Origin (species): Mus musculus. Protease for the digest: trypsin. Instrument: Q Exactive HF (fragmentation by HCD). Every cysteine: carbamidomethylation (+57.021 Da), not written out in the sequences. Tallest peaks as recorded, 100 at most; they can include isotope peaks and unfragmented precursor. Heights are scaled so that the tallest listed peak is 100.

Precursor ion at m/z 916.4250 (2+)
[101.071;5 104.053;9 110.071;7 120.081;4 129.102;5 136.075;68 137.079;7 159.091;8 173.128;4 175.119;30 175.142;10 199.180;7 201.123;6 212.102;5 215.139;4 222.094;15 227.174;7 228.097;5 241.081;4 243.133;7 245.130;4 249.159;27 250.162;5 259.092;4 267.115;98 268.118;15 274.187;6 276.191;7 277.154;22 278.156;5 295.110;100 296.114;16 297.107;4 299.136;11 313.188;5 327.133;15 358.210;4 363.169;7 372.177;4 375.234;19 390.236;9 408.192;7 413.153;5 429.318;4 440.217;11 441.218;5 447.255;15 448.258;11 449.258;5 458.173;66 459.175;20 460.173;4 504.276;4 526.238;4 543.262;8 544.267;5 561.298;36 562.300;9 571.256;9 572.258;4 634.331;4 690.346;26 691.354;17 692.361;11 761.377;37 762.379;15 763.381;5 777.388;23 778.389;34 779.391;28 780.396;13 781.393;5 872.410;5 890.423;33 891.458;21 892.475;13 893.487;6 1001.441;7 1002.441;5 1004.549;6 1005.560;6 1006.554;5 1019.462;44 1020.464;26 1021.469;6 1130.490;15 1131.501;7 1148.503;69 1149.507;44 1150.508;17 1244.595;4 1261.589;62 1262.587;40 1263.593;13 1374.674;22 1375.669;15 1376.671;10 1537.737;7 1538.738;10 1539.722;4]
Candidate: MYYLLEEEAEGETVR [0.99]
Chemical formula: C80H122N18O29S
Monoisotopic mass: 1830.8346 Da
Precursor mass error: +0.5 ppm
Intensity explained: 79%
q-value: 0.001
Source protein: NACHT, LRR and PYD domains-containing protein 3 (Nlrp3, Q8R4B8)
Protein positions: 528-542
Precursor neutral mass: 1830.835 Da
Peptide ends: one end was not made by the enzyme
Stretches of unproven order: M1-Y2
Marked peaks:
104.053: imm M
136.075: imm Y
137.079: imm Y iso1
173.128: int. TV-CO
175.119: y1
199.180: int. LL-CO
201.123: int. TV
215.139: int. LE-CO
227.174: int. LL
241.081: int. EE-H2O
243.133: int. LE
249.159: int. YL-CO
250.162: int. YL-CO iso1
259.092: int. EE
267.115: a2
268.118: a2 iso1
274.187: y2
277.154: int. YL
278.156: int. YL iso1
295.110: b2
296.114: b2 iso1
299.136: int. YY-CO
327.133: int. YY
358.210: y3-NH3
372.177: int. LEE
375.234: y3
390.236: int. YLL
440.217: int. YYL
441.218: int. YYL iso1
458.173: b3
459.175: b3 iso1
504.276: y4
543.262: a4
544.267: a4 iso1
561.298: y5
562.300: y5 iso1
571.256: b4
572.258: b4 iso1
690.346: y6
691.354: y6 iso1
692.361: y6 iso2
761.377: y7
762.379: y7 iso1
763.381: y7 iso2
872.410: y8-H2O
890.423: y8
1019.462: y9
1020.464: y9 iso1
1021.469: y9 iso2
1130.490: y10-H2O
1131.501: y10-H2O iso1
1148.503: y10
1149.507: y10 iso1
1150.508: y10 iso2
1261.589: y11
1262.587: y11 iso1
1263.593: y11 iso2
1374.674: y12
1375.669: y12 iso1
1376.671: y12 iso2
1537.737: y13
1538.738: y13 iso1